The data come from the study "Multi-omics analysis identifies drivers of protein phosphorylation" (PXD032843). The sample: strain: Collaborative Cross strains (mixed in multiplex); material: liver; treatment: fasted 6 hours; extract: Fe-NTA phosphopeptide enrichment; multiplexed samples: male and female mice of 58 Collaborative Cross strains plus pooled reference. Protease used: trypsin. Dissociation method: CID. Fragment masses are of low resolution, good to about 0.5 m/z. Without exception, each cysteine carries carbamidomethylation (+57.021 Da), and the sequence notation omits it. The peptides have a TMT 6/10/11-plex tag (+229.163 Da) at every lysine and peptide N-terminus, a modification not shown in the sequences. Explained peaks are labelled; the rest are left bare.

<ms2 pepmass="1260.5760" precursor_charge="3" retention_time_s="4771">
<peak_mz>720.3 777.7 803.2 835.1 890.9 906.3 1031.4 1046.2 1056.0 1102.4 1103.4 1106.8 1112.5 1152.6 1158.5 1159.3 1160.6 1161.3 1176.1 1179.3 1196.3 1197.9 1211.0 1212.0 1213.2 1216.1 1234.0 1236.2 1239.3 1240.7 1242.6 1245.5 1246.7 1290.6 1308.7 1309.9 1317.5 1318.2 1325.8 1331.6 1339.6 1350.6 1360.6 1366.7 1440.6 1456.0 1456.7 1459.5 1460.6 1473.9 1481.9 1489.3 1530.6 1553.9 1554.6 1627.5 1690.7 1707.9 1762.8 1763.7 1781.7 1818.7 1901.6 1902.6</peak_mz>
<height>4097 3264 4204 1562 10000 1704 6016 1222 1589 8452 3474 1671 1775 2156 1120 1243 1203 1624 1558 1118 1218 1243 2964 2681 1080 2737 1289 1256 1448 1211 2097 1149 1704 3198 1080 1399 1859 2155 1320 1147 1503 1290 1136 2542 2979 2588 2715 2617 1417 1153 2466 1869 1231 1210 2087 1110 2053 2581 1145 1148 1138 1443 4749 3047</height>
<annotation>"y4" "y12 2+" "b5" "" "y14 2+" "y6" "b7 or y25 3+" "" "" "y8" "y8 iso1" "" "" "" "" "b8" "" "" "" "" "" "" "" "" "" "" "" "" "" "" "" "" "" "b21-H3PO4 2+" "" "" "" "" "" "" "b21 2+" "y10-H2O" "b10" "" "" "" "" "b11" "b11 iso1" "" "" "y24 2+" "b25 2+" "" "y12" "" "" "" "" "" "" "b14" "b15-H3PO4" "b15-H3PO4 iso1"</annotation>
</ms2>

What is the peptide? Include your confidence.
DELTDLDQSNVTEET(ph)PEGEEHPVADTENK
Est. probability: 90%
Also possible: DELTDLDQSNVT(ph)EETPEGEEHPVADTENK, 10%
These differ only in where the modification sits.

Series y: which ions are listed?
y4, y6, y8, y12, y14 and y24.

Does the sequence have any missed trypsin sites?
Zero missed sites.

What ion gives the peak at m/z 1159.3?
The ion b8 accounts for m/z 1159.3: the first 8 residues (DELTDLDQ), charge 1+.